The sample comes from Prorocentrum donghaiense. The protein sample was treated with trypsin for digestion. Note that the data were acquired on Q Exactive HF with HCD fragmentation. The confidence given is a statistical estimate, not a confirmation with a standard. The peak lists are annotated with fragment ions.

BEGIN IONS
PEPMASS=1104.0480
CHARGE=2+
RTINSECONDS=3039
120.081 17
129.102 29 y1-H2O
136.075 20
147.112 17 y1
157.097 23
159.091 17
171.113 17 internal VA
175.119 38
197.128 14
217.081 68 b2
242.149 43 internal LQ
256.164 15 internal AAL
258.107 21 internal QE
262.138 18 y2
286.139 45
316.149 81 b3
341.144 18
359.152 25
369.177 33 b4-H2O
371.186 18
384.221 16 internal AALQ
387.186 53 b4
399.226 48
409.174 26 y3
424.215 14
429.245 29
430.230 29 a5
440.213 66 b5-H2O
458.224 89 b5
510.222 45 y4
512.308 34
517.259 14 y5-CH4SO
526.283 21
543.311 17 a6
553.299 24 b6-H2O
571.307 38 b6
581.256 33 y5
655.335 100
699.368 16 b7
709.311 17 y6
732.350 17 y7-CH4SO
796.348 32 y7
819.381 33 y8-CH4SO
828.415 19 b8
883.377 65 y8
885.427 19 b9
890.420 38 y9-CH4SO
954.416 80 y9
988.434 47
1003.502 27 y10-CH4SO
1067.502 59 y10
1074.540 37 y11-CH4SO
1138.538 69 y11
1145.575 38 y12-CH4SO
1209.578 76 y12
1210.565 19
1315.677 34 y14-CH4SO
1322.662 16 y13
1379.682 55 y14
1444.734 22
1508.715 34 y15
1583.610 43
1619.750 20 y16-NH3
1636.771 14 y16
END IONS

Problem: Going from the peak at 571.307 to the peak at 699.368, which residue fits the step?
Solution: The difference is 128.061, which corresponds to glutamine (Q), residue mass 128.059.

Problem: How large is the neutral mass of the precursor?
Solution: 2206.081 Da, found by subtracting 1.00728 from the m/z and multiplying the difference by 2.

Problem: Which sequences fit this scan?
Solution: SEVAALQEGLAALASSQATM(ox)DK (confidence 99%)

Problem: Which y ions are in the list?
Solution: y1, y2, y3, y4, y5, y6, y7, y8, y9, y10, y11, y12, y13, y14, y15 and y16.

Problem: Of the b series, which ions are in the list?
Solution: b2, b3, b4, b5, b6, b7, b8 and b9.

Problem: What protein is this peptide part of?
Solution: Uncharacterized protein (PCOR1329_LOCUS20054, A0ABN9RG54, Prorocentrum cordatum), residues 479 to 500 (not unique: other genes encoding it, 1).

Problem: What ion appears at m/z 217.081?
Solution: Ion b2 is the peak at m/z 217.081: the first 2 residues (SE), charge 1+.